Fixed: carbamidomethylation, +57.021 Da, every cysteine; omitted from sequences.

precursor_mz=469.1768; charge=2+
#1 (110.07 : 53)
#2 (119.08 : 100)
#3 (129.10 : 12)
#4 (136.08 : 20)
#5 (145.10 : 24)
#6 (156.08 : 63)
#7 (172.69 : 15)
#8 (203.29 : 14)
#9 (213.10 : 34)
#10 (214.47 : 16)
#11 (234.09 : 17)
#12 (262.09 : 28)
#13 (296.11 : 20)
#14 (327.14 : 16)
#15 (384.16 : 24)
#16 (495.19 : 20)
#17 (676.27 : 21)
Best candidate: TCYEGNGH (prob. 99%)
Calculated mass: 936.3396 Da; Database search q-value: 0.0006; Protein: Urokinase-type plasminogen activator (PLAU, P00749); Location: 69-76; Protein's organism: Homo sapiens; Precursor neutral mass: 936.339 Da; Termini: one end was not made by the enzyme
Fragment ions:
#1 (110.07 : 53) immonium H
#2 (119.08 : 100) ?
#3 (129.10 : 12) ?
#4 (136.08 : 20) immonium Y
#5 (145.10 : 24) ?
#6 (156.08 : 63) y(1)
#7 (172.69 : 15) ?
#8 (203.29 : 14) ?
#9 (213.10 : 34) y(2)
#10 (214.47 : 16) ?
#11 (234.09 : 17) a(2)
#12 (262.09 : 28) b(2)
#13 (296.11 : 20) ?
#14 (327.14 : 16) y(3)
#15 (384.16 : 24) y(4)
#16 (495.19 : 20) y(5)-H2O
#17 (676.27 : 21) y(6)

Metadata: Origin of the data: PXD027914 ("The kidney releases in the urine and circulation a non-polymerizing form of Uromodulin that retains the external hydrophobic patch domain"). Organism of origin: Homo sapiens. The sample: material: urine; method: Orbitrap Exploris 480, FAIMS 3 compensation voltages, 180 min gradient. The peptides come from proteins digested with trypsin. Precursor fragmentation: HCD.